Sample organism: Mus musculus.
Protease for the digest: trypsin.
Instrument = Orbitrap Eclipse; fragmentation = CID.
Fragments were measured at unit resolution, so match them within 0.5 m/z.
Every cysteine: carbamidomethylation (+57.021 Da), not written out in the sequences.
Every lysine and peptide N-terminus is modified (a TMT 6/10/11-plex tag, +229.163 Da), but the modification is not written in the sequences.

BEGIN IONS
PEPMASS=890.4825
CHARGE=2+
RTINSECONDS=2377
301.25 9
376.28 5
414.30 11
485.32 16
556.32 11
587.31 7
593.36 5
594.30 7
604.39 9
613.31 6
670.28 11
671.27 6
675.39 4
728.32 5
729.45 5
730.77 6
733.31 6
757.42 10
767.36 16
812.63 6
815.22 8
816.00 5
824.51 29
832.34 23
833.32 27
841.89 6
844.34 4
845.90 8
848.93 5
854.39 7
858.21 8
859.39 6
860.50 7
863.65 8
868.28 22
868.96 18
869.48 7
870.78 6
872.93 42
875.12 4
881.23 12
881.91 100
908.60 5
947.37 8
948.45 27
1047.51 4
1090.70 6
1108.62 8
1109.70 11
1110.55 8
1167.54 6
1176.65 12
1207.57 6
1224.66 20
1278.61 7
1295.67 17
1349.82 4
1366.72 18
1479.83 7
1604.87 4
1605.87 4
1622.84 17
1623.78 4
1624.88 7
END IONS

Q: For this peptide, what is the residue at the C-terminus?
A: N = asparagine.

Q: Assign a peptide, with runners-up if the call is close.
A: ALAAGGYDVEKNN, probability 0.99

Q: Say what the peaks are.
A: 604.39 -> y3, 733.31 -> y4, 832.34 -> y5, 947.37 -> y6, 1110.55 -> y7, 1167.54 -> y8, 1224.66 -> y9, 1295.67 -> y10, 1366.72 -> y11, 1479.83 -> y12, 301.25 -> b1, 414.30 -> b2, 485.32 -> b3, 556.32 -> b4, 613.31 -> b5, 670.28 -> b6, 948.45 -> b8, 1047.51 -> b9, 1176.65 -> b10, 767.36 -> b11^2+, 824.51 -> b12^2+, 587.31 -> y3-NH3, 1207.57 -> y9-NH3, 1278.61 -> y10-NH3, 881.91 -> precursor-H2O^2+, 671.27 -> b6 isotope

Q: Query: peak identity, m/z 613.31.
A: The ion at m/z 613.31 is b5, corresponding to the first 5 residues (ALAAG), charge 1+.

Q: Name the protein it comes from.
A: Histone H1.5 (H1-5, P43276), residues 65 to 77 (not unique: other genes encoding it, 1).